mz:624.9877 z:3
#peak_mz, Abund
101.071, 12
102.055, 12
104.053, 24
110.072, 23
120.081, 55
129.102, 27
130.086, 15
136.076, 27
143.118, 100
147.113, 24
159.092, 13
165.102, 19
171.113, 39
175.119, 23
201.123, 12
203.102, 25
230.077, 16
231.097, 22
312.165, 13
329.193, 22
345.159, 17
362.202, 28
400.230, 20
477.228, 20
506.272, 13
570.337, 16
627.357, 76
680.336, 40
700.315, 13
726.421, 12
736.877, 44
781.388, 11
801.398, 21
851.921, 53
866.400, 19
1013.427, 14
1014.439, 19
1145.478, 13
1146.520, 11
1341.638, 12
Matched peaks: 147.11 (y1 +K) | 362.20 (y3 +SQ) | 477.23 (y4 +N[Deamidated]) | 680.34 (y12++) | 736.88 (y13++ +L) | 801.40 (y14++ +E) | 851.92 (y15++ +T) | 171.11 (b2 +AV) | 129.10 (y1-H2O) | 130.09 (y1-NH3) | 143.12 (a2) | 201.12 (int. VT) | 203.10 (int. TE-CO) | 231.10 (int. TE) | 101.07 (imm Q) | 102.06 (imm E) | 159.09 (imm W)
Hits: {"AVTELGRPVAESWN[Deamidated]SQK": 0.98}
Molecular formula: C81H129N23O28 | Calculated monoisotopic mass: 1871.9377 Da | Mass error: +1.9 ppm | Share of listed intensity explained: 51% | Backbone bonds with an ion: 7 of 16 | Protein: HLA class II histocompatibility antigen, DR beta 3 chain (HLA-DRB3, P79483) | Observed mass: 1871.941 Da | Residues the ladder does not order: A1-V2, G6-W13, S15-Q16

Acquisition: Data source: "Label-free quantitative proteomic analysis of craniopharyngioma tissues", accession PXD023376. The sample originates from Homo sapiens. Label-free proteomic comparison of the two craniopharyngioma subtypes, adamantinomatous (ACP) and papillary (PCP), using frozen tumor tissue. Six ACP and six PCP tumors were each analysed by single-run LC-MS/MS to find subtype-associated protein changes. Sample details: material: tumor tissue; clinical group: adamantinomatous craniopharyngioma. Digestion was done with trypsin. Fragmentation was carried out by HCD, with Q Exactive Plus as the instrument.